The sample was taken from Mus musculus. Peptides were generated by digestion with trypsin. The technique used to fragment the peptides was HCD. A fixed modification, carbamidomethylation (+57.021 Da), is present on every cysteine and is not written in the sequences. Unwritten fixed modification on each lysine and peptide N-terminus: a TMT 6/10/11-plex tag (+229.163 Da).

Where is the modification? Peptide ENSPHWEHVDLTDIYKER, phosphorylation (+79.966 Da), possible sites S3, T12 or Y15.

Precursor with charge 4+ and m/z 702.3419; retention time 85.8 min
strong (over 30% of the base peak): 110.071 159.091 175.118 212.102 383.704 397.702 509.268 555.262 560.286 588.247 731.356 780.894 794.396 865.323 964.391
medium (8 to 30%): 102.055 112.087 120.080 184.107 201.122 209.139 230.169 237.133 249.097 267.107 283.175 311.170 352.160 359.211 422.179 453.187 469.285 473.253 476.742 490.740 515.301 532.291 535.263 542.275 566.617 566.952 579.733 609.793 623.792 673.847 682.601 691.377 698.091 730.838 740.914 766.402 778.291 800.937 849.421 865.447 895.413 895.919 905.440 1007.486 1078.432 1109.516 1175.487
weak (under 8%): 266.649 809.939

The site is Y15, and the peptide is written ENSPHWEHVDLTDIY[Phospho]KER. When tested against y5++ at 509.268 and b13++ at 895.413, the placement at Y15 holds and the placement at T12 does not. Judged by b5++ at 397.702, y5++ at 509.268 and b3 at 560.286, the fit is to Y15 and not to S3.

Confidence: 0.99
Annotated peaks: y1 at 175.118; y5++ at 509.268; y8++ at 673.847; y9++ at 731.356; y10++ at 780.894; y11++ at 849.421; y11+++ at 566.617; b1 at 359.211; b2 at 473.253; b3 at 560.286; b5 at 794.396; b5++ at 397.702; b6++ at 490.740; b7 at 1109.516; b7++ at 555.262; b8++ at 623.792; b10++ at 730.838; b13++ at 895.413; b3-H2O at 542.275; a3 at 532.291; a5 at 766.402; parent-NH3++++ at 698.091; int(HV-CO) at 209.139; int(HV) at 237.133; int(EH-H2O) at 249.097; int(EH) at 267.107; int(HVD) at 352.160; int(HWE) at 453.187; immonium E at 102.055; immonium H at 110.071; immonium R-NH3 at 112.087; immonium W at 159.091; whole tag at 230.169; y11+++ M+1 at 566.952; b13++ M+1 at 895.919